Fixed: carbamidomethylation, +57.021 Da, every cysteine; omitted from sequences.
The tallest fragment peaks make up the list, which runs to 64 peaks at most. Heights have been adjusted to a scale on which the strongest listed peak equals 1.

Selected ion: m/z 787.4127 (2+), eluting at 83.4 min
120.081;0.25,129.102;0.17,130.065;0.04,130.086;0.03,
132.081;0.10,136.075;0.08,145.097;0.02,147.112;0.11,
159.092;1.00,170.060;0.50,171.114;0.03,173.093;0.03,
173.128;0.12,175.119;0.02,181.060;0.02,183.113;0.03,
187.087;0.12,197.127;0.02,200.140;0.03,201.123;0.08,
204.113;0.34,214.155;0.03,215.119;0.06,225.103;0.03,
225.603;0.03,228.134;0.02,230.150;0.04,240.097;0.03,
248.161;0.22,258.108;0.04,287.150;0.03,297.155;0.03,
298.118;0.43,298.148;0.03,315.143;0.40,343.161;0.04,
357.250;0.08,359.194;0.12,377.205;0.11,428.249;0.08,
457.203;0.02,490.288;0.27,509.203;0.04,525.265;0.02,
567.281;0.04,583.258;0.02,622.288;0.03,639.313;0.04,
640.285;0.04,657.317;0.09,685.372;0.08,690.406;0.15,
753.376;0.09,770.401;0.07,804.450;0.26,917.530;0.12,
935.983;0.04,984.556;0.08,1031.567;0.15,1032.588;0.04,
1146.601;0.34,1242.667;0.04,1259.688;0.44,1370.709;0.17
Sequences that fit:
1. WQIDNINSIIETK, probability 0.99
Elemental formula: C70H112N18O23; Theoretical neutral mass: 1572.8148 Da; Explained intensity: 66%; Backbone bonds with an ion: 10 of 12; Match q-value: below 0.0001; Protein match: AB hydrolase-1 domain-containing protein (LOC101260990, A0A3Q7EZP5); Organism: Solanum lycopersicum; Observed mass: 1572.811 Da; Order not shown by the fragments: W1-Q2, S8-I9
Assigned peaks:
120.081;0.25 [unknown],129.102;0.17 [y1-18],130.065;0.04 [unknown],130.086;0.03 [y1-17],
132.081;0.10 [unknown],136.075;0.08 [unknown],145.097;0.02 [unknown],147.112;0.11 [y1],
159.092;1.00 [imm W],170.060;0.50 [unknown],171.114;0.03 [unknown],173.093;0.03 [unknown],
173.128;0.12 [int SI-28],175.119;0.02 [unknown],181.060;0.02 [unknown],183.113;0.03 [int SI-18],
187.087;0.12 [unknown],197.127;0.02 [unknown],200.140;0.03 [int NI-28],201.123;0.08 [int SI],
204.113;0.34 [unknown],214.155;0.03 [unknown],215.119;0.06 [unknown],225.103;0.03 [unknown],
225.603;0.03 [unknown],228.134;0.02 [int NI],230.150;0.04 [y2-18],240.097;0.03 [unknown],
248.161;0.22 [y2],258.108;0.04 [unknown],287.150;0.03 [a2],297.155;0.03 [unknown],
298.118;0.43 [b2-17],298.148;0.03 [unknown],315.143;0.40 [b2],343.161;0.04 [int IDN],
357.250;0.08 [unknown],359.194;0.12 [y3-18],377.205;0.11 [y3],428.249;0.08 [int INSI],
457.203;0.02 [int DNIN],490.288;0.27 [y4],509.203;0.04 [unknown],525.265;0.02 [unknown],
567.281;0.04 [unknown],583.258;0.02 [unknown],622.288;0.03 [unknown],639.313;0.04 [unknown],
640.285;0.04 [unknown],657.317;0.09 [unknown],685.372;0.08 [y12-18^2],690.406;0.15 [y6],
753.376;0.09 [unknown],770.401;0.07 [unknown],804.450;0.26 [y7],917.530;0.12 [y8],
935.983;0.04 [unknown],984.556;0.08 [unknown],1031.567;0.15 [y9],1032.588;0.04 [unknown],
1146.601;0.34 [y10],1242.667;0.04 [y11-17],1259.688;0.44 [y11],1370.709;0.17 [y12-17]

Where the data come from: The material is from Solanum lycopersicum. Digested with trypsin. Analysis was carried out on Q Exactive.